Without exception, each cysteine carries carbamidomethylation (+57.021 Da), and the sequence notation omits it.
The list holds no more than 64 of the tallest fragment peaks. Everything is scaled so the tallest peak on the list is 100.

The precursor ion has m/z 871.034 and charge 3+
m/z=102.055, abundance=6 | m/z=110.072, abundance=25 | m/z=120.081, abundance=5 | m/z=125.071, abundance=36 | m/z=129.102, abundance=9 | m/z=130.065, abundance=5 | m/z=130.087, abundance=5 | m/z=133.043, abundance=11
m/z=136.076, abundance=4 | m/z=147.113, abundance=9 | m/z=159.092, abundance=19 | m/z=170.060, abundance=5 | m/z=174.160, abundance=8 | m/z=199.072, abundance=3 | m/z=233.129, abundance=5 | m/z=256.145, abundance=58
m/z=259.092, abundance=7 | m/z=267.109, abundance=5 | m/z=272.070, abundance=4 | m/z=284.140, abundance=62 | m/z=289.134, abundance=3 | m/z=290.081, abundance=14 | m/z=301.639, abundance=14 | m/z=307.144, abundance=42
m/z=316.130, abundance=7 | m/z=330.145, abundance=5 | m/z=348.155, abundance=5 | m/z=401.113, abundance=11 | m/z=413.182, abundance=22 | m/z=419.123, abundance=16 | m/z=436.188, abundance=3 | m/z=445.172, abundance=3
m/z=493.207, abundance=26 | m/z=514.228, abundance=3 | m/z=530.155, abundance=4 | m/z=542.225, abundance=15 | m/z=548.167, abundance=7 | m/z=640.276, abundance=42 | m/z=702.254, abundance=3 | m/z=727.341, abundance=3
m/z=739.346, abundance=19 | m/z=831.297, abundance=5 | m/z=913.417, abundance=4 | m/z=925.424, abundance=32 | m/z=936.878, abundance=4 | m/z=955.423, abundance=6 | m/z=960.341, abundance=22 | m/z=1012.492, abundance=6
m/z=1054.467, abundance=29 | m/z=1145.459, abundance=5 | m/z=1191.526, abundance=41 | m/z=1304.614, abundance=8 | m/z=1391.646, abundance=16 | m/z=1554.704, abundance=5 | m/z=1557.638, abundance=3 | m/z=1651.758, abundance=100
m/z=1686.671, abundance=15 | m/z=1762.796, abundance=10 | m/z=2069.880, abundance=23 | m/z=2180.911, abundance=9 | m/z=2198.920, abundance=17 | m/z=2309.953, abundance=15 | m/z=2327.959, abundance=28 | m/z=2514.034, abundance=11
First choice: PWEECEEPYSLHEWVFGECK
Reliability: 99%
Monoisotopic mass: 2610.0832 Da
Bond coverage: 19 of 19
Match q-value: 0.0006
Observed mass: 2610.080 Da
Order taken from the database: none
What each peak is: 102.055 (imm(E)); 110.072 (imm(H)); 120.081 (imm(F)); 129.102 (y1-H2O); 130.087 (y1-NH3); 133.043 (imm(C(cam))); 136.076 (imm(Y)); 147.113 (y1); 159.092 (imm(W)); 256.145 (a2); 259.092 (internal EE); 267.109 (internal HE); 272.070 (internal EC-H2O); 284.140 (b2); 289.134 (y2-H2O); 290.081 (internal EC); 307.144 (y2); 316.130 (internal WE); 330.145 (internal PYS-H2O); 348.155 (internal PYS); 401.113 (internal EEC-H2O); 413.182 (b3); 419.123 (internal EEC); 436.188 (y3); 445.172 (internal WEE); 493.207 (y4); 514.228 (a4); 542.225 (b4); 548.167 (internal EECE); 640.276 (y5); 702.254 (b5); 727.341 (internal PYSLHE); 739.346 (y6); 831.297 (b6); 925.424 (y7); 936.878 (b14^2); 955.423 (y15^2); 960.341 (b7); 1054.467 (y8); 1191.526 (y9); 1304.614 (y10); 1391.646 (y11); 1554.704 (y12); 1557.638 (b12); 1651.758 (y13); 1686.671 (b13); 1762.796 (y14-H2O); 2069.880 (y16); 2180.911 (y17-H2O); 2198.920 (y17); 2309.953 (y18-H2O); 2327.959 (y18); 2514.034 (y19)

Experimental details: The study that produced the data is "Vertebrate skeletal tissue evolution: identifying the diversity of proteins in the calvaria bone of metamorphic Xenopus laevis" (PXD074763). The sample was sourced from Xenopus laevis. Digest: trypsin. Measured on Q Exactive HF-X. Fragment peaks have been charge-reduced to 1+ wherever their charge could be determined.